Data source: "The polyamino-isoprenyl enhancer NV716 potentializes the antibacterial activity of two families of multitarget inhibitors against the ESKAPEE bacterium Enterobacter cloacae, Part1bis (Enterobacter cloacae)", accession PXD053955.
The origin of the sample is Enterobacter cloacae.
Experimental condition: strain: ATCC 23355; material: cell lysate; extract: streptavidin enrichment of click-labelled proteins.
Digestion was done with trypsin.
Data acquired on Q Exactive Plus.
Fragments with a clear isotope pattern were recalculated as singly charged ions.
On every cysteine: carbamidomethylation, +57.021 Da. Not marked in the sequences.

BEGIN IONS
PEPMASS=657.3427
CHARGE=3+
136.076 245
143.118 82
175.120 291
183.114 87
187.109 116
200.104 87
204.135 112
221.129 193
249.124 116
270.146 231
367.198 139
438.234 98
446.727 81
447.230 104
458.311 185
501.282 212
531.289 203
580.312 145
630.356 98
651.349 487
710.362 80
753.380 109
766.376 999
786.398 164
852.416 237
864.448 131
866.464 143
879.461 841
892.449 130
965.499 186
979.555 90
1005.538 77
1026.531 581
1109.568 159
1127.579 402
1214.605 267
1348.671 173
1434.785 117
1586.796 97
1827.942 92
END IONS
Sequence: AAGLAHFSHLIDDALAYGK
Reliability: 55%
Other candidates: AAGLAHFSHLIDDAIAYGK, 40%
Peak annotations (first sequence):
136.076,imm(Y)
187.109,y2-NH3
200.104,b3
204.135,y2
367.198,y3
438.234,y4
446.727,b9(2+)
531.289,y10-NH3(2+)
651.349,precursor-H2O(3+)
710.362,b14(2+)
852.416,y8
864.448,a9
892.449,b9
965.499,y9
1005.538,b10
1348.671,b13
1586.796,y14
1827.942,y17